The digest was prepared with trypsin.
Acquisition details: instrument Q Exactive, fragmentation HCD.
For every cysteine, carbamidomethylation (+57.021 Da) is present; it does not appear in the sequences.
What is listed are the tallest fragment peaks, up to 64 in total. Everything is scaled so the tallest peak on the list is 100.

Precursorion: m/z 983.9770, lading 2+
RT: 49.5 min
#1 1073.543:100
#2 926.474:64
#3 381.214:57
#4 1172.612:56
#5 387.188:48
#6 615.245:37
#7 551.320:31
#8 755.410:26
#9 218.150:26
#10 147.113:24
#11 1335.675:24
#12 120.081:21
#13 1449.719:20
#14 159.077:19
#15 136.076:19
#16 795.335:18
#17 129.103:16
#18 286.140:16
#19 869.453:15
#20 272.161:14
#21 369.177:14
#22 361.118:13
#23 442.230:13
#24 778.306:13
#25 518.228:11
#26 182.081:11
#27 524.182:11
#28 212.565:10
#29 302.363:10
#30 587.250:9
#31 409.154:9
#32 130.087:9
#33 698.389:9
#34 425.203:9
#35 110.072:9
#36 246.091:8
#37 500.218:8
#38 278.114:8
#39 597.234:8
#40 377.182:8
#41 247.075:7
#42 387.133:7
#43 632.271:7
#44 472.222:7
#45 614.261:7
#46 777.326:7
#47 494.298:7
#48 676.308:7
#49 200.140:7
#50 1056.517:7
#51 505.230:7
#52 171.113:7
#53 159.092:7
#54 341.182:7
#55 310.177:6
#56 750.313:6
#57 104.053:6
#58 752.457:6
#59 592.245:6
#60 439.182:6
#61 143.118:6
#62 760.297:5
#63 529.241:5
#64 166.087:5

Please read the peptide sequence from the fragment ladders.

The precursor at m/z 983.9770 with charge 2+ has a neutral mass of 1965.939 Da.

For the y series, read from the C-terminus and start from water plus a proton (19.018):
y1 147.113: +128.095 = K
y2 218.150: +71.037 = A
y3 381.214: +163.064 = Y
y4 494.298: +113.084 = L/I
y5 551.320: +57.022 = G
y6 698.389: +147.069 = F
y7 755.410: +57.021 = G
y8 869.453: +114.043 = N
y9 926.474: +57.021 = G
y10 1073.543: +147.069 = F
y11 1172.612: +99.069 = V
y12 1335.675: +163.063 = Y
y13 1449.719: +114.044 = N
From the last y ion to the intact peptide (MH+): 517.23 = an unresolved gap

From a start of one proton (1.007), the b ions read from the N-terminal end:
b2 159.077: +158.070 = a gap that may be A + S, or G + T (this step gives no order)
b3 272.161: +113.084 = L/I
b4 387.188: +115.027 = D
b5 518.228: +131.040 = M
b6 632.271: +114.043 = N
b7 795.335: +163.064 = Y

Together the steps give (158.070 Da)LDMNYVFGNGFGLYAK, with each open stretch written as its mass. Read L as L or I.

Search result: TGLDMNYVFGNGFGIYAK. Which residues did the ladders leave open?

TG accounts for the 158.070 gap (calc. 158.069).
The peptide's calculated mass is 1965.929 Da.

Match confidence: secure, 99%
Interpreted peaks:
104.053: immonium M
120.081: immonium F
129.103: y1-H2O
130.087: y1-NH3
136.076: immonium Y
143.118: internal GL-CO
147.113: y1
159.077: b2
171.113: internal GL
200.140: y2-H2O
218.150: y2
246.091: internal MN
247.075: internal DM
272.161: b3
278.114: internal NY
286.140: internal GLD
361.118: internal DMN
369.177: b4-H2O
377.182: internal NYV
381.214: y3
387.188: b4
409.154: internal MNY
494.298: y4
500.218: b5-H2O
518.228: b5
524.182: internal DMNY
551.320: y5
614.261: b6-H2O
615.245: b6-NH3
632.271: b6
698.389: y6
755.410: y7
777.326: b7-H2O
778.306: b7-NH3
795.335: b7
869.453: y8
926.474: y9
1056.517: y10-NH3
1073.543: y10
1172.612: y11
1335.675: y12
1449.719: y13